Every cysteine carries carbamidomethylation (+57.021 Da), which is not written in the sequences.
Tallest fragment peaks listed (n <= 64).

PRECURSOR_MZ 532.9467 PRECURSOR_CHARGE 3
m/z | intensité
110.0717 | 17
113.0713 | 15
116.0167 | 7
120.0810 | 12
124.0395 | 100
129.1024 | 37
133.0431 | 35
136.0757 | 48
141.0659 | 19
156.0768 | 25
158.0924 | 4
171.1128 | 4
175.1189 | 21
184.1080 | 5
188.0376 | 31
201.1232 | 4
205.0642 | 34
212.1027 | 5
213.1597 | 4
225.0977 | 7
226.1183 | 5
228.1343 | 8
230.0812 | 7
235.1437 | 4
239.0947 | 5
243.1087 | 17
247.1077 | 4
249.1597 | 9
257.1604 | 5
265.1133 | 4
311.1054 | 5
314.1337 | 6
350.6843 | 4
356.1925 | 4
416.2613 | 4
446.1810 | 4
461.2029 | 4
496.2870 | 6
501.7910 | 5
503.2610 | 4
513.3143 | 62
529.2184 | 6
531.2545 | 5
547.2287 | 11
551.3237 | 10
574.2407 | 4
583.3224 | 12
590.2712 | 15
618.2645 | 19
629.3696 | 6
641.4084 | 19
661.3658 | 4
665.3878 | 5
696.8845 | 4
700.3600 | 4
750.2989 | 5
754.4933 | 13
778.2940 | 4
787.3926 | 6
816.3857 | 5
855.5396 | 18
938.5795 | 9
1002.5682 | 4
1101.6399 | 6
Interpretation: GM(ox)AGVYM(ox)TLKPGAIR (confident, 99%)
Mods: oxidation on M2 and oxidation on M7; Theoretical neutral mass: 1595.8164 Da; Matched intensity: 42%; Backbone bonds with an ion: 10 of 14; Source protein: Oxalate decarboxylase (Synpcc7942_2388, Q31KK1); Protein positions: 80-94; Protein's organism: Synechococcus elongatus
Peaks accounted for: 175.1189 y1; 416.2613 y4; 513.3143 y5; 257.1604 y5²⁺; 641.4084 y6; 754.4933 y7; 855.5396 y8; 1002.5682 y9; 501.7910 y9²⁺; 583.3224 y10²⁺; 661.3658 y12²⁺; 696.8845 y13²⁺; 205.0642 b2; 158.0924 y1-NH3; 496.2870 y5-NH3; 938.5795 y9-CH4SO; 1101.6399 y10-CH4SO; 551.3237 y10-CH4SO²⁺; 629.3696 y12-CH4SO²⁺; 141.0659 b2-CH4SO; 212.1027 b3-CH4SO; 531.2545 b6-CH4SO; 226.1183 internal-PGA; 228.1343 internal-AGV; 136.0757 imm(Y)

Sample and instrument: Derived from Synechococcus elongatus PCC 7942 = FACHB-805. The digesting enzyme was trypsin. Mass spectrometer: Q Exactive.